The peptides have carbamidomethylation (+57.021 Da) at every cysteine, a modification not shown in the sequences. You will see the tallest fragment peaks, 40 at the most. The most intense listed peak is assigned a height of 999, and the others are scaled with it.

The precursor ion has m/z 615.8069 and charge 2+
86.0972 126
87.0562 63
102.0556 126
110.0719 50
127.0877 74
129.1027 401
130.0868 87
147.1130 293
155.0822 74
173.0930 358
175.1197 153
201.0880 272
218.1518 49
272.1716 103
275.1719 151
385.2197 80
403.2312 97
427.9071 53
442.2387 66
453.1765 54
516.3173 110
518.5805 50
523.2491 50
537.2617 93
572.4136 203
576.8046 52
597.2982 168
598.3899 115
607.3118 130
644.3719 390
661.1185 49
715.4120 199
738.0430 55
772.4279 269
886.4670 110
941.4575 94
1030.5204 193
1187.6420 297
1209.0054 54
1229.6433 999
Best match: AEGSNGAGALQQK
How sure: 99%
Formula: C49H83N17O20
Matched intensity: 52%
From protein: ATP-dependent Clp protease proteolytic subunit (clpP, A0A6S5JHV2)
Protein positions: 13-25
Protein's organism: Enterobacter cloacae
Neutral mass: 1229.599 Da
Order not shown by the fragments: A1-E2, G3-S4, G8-A9
Annotated peaks: 86.10 [immonium L/I], 87.06 [immonium N], 102.06 [immonium E], 129.10 [y1-H2O], 130.09 [y1-NH3], 147.11 [y1], 173.09 [a2], 201.09 [b2], 275.17 [y2], 385.22 [y3-H2O], 403.23 [y3], 516.32 [y4], 644.37 [y6], 715.41 [y7], 772.43 [y8], 886.47 [y9], 1030.52 [y11]

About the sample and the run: The sample was prepared from Enterobacter cloacae. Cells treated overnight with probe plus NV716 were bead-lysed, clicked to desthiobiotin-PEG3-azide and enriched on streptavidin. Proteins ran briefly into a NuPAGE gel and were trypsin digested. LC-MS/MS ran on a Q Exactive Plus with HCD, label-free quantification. Sample conditions: strain: ATCC 23355; material: cell lysate; extract: streptavidin enrichment of click-labelled proteins. Cleaved with trypsin. For these measurements the instrument was Q Exactive Plus. Note that fragments of known charge are reported as if singly charged.